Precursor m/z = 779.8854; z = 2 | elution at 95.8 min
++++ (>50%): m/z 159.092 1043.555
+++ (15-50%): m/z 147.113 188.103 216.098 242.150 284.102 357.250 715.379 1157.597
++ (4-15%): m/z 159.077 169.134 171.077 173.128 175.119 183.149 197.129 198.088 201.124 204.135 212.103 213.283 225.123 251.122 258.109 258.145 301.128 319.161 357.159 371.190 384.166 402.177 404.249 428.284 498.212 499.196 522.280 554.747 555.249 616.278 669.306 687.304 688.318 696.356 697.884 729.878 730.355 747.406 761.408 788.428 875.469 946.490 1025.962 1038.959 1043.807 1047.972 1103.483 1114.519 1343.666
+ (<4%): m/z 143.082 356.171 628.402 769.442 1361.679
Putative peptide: NTWNPASC(+57.02)SLAPIK
Confidence in the match: very strong, 99%
Mods: carbamidomethylation on C8; Matched intensity: 62%; Cleavages seen: 9 of 13; Source protein: NXPE family member 4 (Nxpe4, Q5XI89); Position in protein: 321-334; Taxon: Rattus norvegicus; Neutral mass: 1557.756 Da
Ion assignments: 147.113 y1 | 159.077 internal AS | 159.092 W immonium | 173.128 internal SL-CO | 188.103 a2 | 198.088 b2-H2O | 201.124 internal SL | 212.103 internal NP | 216.098 b2 | 301.128 internal WN | 357.250 y3 | 384.166 b3-H2O | 402.177 b3 | 428.284 y4 | 498.212 b4-H2O | 499.196 b4-NH3 | 522.280 y10++ | 616.278 internal PASC(+57.02)SL | 628.402 y6 | 788.428 y7 | 875.469 y8 | 1043.555 y10 | 1157.597 y11 | 1343.666 y12

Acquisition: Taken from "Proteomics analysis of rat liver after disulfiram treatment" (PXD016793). The sample was obtained from Rattus norvegicus. Protease used: trypsin. Instrument: Q Exactive (fragmentation by HCD).